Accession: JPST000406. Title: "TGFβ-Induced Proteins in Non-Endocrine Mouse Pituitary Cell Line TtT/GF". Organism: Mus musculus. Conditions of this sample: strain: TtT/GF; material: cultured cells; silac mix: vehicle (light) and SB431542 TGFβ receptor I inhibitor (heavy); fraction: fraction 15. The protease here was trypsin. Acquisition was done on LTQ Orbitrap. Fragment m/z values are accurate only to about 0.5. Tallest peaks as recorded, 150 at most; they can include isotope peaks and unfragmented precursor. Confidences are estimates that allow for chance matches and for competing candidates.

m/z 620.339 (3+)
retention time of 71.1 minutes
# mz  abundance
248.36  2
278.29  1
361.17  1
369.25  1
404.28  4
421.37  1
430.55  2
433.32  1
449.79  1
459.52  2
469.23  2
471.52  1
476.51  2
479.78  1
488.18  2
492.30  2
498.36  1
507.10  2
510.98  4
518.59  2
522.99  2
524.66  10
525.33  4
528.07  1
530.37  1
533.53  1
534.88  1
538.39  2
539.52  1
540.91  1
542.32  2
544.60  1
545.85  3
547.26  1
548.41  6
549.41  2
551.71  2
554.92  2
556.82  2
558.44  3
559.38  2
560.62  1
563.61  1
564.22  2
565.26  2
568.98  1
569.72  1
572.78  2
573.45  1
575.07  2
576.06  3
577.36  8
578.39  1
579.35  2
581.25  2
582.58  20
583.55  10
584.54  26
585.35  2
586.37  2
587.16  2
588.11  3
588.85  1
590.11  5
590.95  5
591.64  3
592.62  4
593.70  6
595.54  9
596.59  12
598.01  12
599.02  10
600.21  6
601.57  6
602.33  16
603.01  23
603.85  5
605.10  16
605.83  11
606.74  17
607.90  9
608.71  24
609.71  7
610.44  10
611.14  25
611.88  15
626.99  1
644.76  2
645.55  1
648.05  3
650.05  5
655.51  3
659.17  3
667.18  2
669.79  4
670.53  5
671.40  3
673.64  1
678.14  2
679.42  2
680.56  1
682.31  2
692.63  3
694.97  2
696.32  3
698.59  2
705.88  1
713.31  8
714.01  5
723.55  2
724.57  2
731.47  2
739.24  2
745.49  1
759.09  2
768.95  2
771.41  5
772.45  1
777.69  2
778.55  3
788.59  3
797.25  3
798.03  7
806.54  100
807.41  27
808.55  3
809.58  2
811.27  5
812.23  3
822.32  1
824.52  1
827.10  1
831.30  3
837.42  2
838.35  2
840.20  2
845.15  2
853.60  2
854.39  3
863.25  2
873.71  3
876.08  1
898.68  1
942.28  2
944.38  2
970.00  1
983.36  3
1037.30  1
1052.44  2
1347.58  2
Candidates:
* LK[Label:13C(6)]GEMMDLQHGSLFLK[Label:13C(6)]	99%
Modified residues: a heavy SILAC label on K2 and a heavy SILAC label on K16
Formula: C70[13C]12H135N21O23S2
Explained intensity: 22%
Backbone bonds with an ion: 6 of 15
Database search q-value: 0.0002
Protein match: L-lactate dehydrogenase A chain (Ldha, P06151)
Position in protein: 58-73
Interpreted peaks: 670.53: y(6)+ | 524.66: y(9)++ | 582.58: y(10)++ | 648.05: y(11)++ | 806.54: y(14)++ | 565.26: b(5)+ | 696.32: b(6)+ | 811.27: b(7)+ | 1052.44: b(9)+ | 595.54: b(10)++ | 812.23: b(7)+ isotope